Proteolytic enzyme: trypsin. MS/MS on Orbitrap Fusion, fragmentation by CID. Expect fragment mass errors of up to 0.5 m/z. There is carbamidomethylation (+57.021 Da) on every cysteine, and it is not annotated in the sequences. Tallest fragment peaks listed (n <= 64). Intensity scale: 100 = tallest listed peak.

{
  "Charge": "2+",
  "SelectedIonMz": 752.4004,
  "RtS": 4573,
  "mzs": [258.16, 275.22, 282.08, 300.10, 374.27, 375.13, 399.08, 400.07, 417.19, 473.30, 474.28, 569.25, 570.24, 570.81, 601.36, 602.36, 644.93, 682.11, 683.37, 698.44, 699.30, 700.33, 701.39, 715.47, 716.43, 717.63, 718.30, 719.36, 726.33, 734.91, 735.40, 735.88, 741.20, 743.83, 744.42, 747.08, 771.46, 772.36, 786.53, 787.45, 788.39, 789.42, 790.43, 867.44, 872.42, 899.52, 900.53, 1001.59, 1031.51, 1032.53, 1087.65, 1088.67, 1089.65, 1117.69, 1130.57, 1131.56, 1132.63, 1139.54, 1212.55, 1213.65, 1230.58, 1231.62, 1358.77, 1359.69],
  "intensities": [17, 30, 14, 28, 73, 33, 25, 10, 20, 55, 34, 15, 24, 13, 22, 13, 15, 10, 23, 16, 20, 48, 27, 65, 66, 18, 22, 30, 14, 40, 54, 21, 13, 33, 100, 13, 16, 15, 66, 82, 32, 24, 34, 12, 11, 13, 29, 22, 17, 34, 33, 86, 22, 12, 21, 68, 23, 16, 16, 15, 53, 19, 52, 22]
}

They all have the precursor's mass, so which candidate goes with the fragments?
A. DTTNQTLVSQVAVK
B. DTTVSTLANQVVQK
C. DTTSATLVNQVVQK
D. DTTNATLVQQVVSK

DTTVSTLANQVVQK, option B. The number of matched b and y ions is 1 for A, 13 for B, 8 for C and 4 for D.

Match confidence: 0.99
Peaks accounted for:
ion	m/z
y2-NH3	258.16
y2	275.22
b3-H2O	300.10
y3	374.27
b4	417.19
y4	473.30
y5	601.36
y6-NH3	698.44
y6	715.47
b7	718.30
b8-H2O	771.46
y7	786.53
y8	899.52
b10	1031.51
y10	1087.65
b11	1130.57
b12-NH3	1212.55
b12-NH3 isotope	1213.65